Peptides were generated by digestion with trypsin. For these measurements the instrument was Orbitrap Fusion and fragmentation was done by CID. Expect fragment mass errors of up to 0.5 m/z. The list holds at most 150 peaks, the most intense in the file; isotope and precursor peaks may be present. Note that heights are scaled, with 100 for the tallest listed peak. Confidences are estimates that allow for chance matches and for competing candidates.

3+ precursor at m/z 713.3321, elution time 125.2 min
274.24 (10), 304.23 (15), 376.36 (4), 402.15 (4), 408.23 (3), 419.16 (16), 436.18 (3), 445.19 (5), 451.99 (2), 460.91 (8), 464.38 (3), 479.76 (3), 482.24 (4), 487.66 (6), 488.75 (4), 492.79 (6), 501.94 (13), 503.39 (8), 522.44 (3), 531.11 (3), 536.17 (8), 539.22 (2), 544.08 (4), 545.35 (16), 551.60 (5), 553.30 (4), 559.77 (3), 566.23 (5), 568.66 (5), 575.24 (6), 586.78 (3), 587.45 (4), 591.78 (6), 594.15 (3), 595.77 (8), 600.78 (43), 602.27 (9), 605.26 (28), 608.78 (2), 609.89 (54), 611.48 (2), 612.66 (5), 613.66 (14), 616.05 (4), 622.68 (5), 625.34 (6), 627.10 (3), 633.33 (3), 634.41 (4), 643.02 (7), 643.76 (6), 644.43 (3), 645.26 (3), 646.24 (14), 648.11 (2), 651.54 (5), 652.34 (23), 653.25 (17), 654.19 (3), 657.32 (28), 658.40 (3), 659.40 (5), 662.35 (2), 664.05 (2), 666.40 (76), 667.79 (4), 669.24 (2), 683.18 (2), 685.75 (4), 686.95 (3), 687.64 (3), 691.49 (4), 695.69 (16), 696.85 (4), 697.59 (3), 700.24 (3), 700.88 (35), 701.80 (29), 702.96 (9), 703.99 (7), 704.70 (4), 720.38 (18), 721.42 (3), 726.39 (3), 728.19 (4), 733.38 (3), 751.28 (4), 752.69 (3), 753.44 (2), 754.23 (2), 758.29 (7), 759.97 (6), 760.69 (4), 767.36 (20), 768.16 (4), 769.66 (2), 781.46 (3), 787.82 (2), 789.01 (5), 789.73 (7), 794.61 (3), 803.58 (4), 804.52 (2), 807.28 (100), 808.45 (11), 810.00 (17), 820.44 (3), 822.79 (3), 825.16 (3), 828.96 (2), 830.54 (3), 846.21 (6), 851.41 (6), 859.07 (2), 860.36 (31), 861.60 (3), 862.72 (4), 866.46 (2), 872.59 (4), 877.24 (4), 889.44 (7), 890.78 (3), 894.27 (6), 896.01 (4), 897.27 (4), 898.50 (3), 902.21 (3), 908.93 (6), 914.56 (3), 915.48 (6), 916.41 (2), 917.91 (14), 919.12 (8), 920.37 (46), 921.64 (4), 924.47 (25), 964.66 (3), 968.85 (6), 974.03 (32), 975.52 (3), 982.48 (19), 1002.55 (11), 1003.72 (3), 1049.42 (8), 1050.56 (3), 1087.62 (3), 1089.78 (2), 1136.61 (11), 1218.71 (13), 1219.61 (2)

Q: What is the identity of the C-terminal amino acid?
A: Residue: arginine (R).

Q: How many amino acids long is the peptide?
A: A total of 18 residues.

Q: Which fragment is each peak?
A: 304.23 -> y2 | 419.16 -> y3 | 482.24 -> b5 | 501.94 -> b9 2+ | 545.35 -> b10 2+ | 600.78 -> b11-H2O 2+ | 605.26 -> y4 | 609.89 -> b11 2+ | 657.32 -> b12-H2O 2+ | 666.40 -> b12 2+ | 700.88 -> b13-H2O 2+ | 720.38 -> y5 | 721.42 -> y5 M+1 | 726.39 -> b7 | 767.36 -> b14 2+ | 807.28 -> y6 | 808.45 -> y6 M+1 | 860.36 -> b15 2+ | 889.44 -> b8 | 917.91 -> b16 2+ | 920.37 -> y7 | 982.48 -> b17 2+ | 1002.55 -> b9 | 1003.72 -> b9 M+1 | 1049.42 -> y8 | 1050.56 -> y8 M+1 | 1136.61 -> y9 | 1218.71 -> b11 | 1219.61 -> b11 M+1

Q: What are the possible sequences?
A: GSHSLPFYLSEISDWDER (confidence 99%)

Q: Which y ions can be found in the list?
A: y2, y3, y4, y5, y6, y7, y8 and y9.